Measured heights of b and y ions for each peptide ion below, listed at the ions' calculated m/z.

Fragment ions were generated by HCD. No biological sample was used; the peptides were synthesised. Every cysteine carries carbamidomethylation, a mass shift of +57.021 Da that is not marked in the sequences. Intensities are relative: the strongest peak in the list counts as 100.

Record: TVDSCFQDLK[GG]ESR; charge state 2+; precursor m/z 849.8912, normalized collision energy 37
175.119	23% y1
201.123	51% b2
262.151	54% y2
316.150	28% b3
391.194	25% y3
403.182	6% b4
633.331	42% y4
746.416	100% y5
861.442	75% y6
989.501	75% y7
1136.569	89% y8
1296.600	32% y9
1383.632	33% y10
1498.659	45% y11

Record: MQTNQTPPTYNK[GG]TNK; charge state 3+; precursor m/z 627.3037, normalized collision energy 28
147.113	2% y1
260.106	18% b2
261.156	2% y2
361.154	5% b3
362.203	3% y3
441.227	2% y6++
475.197	4% b4
540.278	8% y8++
588.804	100% y9++
603.255	10% b5
639.328	5% y10++
703.357	1% y11++
704.303	13% b6
718.384	10% y5
760.379	2% y12++
801.356	2% b7
810.902	8% y13++
874.932	3% y14++
881.448	9% y6
982.495	8% y7
999.456	1% b9
1079.548	26% y8
1176.601	35% y9
1277.648	2% y10

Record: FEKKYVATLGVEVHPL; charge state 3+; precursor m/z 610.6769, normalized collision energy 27
132.102	10% y1
229.155	59% y2
277.118	23% b2
347.200	3% y6++
366.214	15% y3
375.711	1% y7++
398.224	5% b6++
405.213	1% b3
432.253	10% y8++
433.742	9% b7++
465.282	10% y4
482.777	3% y9++
484.266	16% b8++
518.295	8% y10++
533.308	3% b4
540.808	24% b9++
569.319	10% b10++
594.325	27% y5
618.853	5% b11++
683.374	8% b12++
693.393	19% y6
696.372	5% b5
713.409	2% y13++
732.909	3% b13++
750.414	100% y7
777.456	7% y14++
795.440	9% b6
801.438	12% b14++
841.977	2% y15++
863.499	19% y8
866.477	12% b7
964.546	9% y9
967.525	12% b8
1035.583	2% y10
1080.609	2% b9
1137.630	3% b10

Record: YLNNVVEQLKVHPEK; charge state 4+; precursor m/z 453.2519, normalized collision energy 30
147.113	25% y1
187.108	6% y3++
276.155	10% y2
277.155	26% b2
373.208	100% y3
391.198	14% b3
402.900	4% y10+++
425.761	8% y7++
489.790	17% y8++
505.241	45% b4
510.267	19% y4
554.311	68% y9++
603.846	94% y10++
609.336	28% y5
653.380	22% y11++
703.377	3% b6
710.401	17% y12++
737.430	21% y6
767.423	10% y13++
767.922	10% b13++
850.515	21% y7
978.573	8% y8
1107.616	8% y9
1206.684	3% y10

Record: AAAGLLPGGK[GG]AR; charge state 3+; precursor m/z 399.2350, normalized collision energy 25
143.081	19% b2
214.119	2% b3
246.156	1% y2
271.140	4% b4
350.198	100% y6++
384.224	9% b5
406.741	10% y7++
488.294	1% y3
491.793	1% y9++
497.308	2% b6
527.312	2% y10++
545.315	6% y4
602.337	23% y5
699.390	97% y6
812.474	4% y7

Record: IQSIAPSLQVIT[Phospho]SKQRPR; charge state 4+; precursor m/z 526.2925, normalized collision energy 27
242.150	42% b2
329.182	10% b3
386.233	8% y6++
388.880	5% y9+++
431.566	4% y10+++
442.266	5% b4
469.261	12% y11+++
513.303	18% b5
530.622	64% y13+++
533.282	24% y8++
554.301	37% y14+++
582.816	52% y9++
621.007	10% y16+++
646.845	21% y10++
697.388	17% b7
703.387	13% y11++
795.430	100% y13++
830.948	73% y14++

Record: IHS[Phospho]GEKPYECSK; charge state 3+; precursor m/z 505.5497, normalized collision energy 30
147.113	12% y1
234.145	4% y2
251.150	63% b2
366.657	8% b6++
392.171	79% y6++
394.175	15% y3
456.218	19% y7++
523.218	17% y4
549.250	12% y9++
604.213	29% b5
632.749	42% y10++
686.281	31% y5
701.279	23% y11++
732.308	10% b6
783.334	100% y6
911.429	6% y7

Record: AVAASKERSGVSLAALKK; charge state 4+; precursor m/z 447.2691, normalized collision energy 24
147.113	2% y1
171.113	12% b2
230.168	2% y4++
242.150	3% b3
265.687	4% y5++
275.208	1% y2
388.292	3% y3
459.329	8% y4
491.963	5% y14+++
515.642	12% y15+++
530.366	7% y5
539.321	100% y16+++
572.309	10% b12++
628.852	5% b13++
629.878	1% y12++
664.370	2% b14++

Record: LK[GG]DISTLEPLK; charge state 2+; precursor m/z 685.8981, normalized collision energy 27
147.113	13% y1
260.197	4% y2
356.229	25% b2
357.250	37% y3
471.256	17% b3
486.292	11% y4
584.340	13% b4
629.356	39% y10++
671.372	5% b5
700.424	10% y6
772.420	7% b6
787.456	36% y7
885.504	6% b7
1014.547	24% b8
1015.567	100% y9
1224.683	5% b10
1257.705	4% y10

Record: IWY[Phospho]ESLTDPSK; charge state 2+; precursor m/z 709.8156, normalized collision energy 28
147.113	8% y1
234.145	3% y2
300.171	32% b2
331.198	58% y3
446.225	13% y4
543.200	18% b3
547.272	15% y5
653.274	74% y10++
660.356	7% y6
672.243	9% b4
747.388	19% y7
759.275	4% b5
872.359	2% b6
876.431	29% y8
1088.434	5% b8
1119.461	100% y9
1305.540	22% y10

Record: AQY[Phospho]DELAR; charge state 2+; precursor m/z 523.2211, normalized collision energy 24
175.119	8% y1
200.103	40% b2
246.156	11% y2
359.240	8% y3
443.133	11% b3
487.703	39% y7++
488.283	7% y4
558.160	3% b4
603.310	15% y5
687.202	3% b5
800.286	2% b6
846.339	100% y6
871.323	2% b7
974.398	1% y7

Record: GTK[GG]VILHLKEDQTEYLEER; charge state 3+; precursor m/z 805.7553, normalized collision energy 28
159.076	6% b2
175.119	14% y1
304.162	30% y2
401.214	40% b3
433.204	8% y3
500.283	25% b4
546.288	18% y4
552.848	10% b9++
613.367	14% b5
617.369	18% b10++
674.883	27% b11++
709.352	41% y5
720.336	31% y11++
726.451	15% b6
738.912	18% b12++
776.878	33% y12++
789.436	9% b13++
838.394	42% y6
845.408	63% y13++
853.957	9% b14++
863.510	11% b7
901.950	56% y14++
939.442	45% y7
958.492	91% y15++
976.594	19% b8
992.031	9% b16++
1008.026	100% y16++
1056.552	7% b17++
1067.500	30% y8
1129.095	21% y17++
1182.527	26% y9
1311.570	38% y10
1439.665	19% y11
1552.749	11% y12

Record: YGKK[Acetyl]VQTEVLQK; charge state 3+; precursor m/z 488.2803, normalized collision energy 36
147.113	65% y1
221.092	15% b2
260.150	2% b4++
275.171	75% y2
309.684	9% b5++
349.187	14% b3
388.255	100% y3
424.237	4% b7++
487.324	72% y4
488.759	21% b8++
519.293	61% b4
538.293	3% b9++
616.366	36% y5
618.361	41% b5
650.385	13% y11++
717.414	62% y6
746.420	12% b6
845.473	19% y7
944.541	24% y8
976.510	10% b8
1075.578	8% b9
1114.647	10% y9

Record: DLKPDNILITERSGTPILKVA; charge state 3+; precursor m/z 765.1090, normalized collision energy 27
189.123	7% y2
229.118	6% b2
317.218	17% y3
357.213	7% b3
430.302	4% y4
454.266	1% b4
569.293	3% b5
640.439	3% y6
704.893	2% b12++
748.409	2% b13++
749.454	2% y14++
776.920	2% b14++
796.420	4% b7
827.444	17% b15++
863.017	3% y16++
909.504	2% b8
920.531	2% y17++
932.512	45% b17++
969.057	100% y18++
989.054	60% b18++
1033.104	5% y19++
1053.102	10% b19++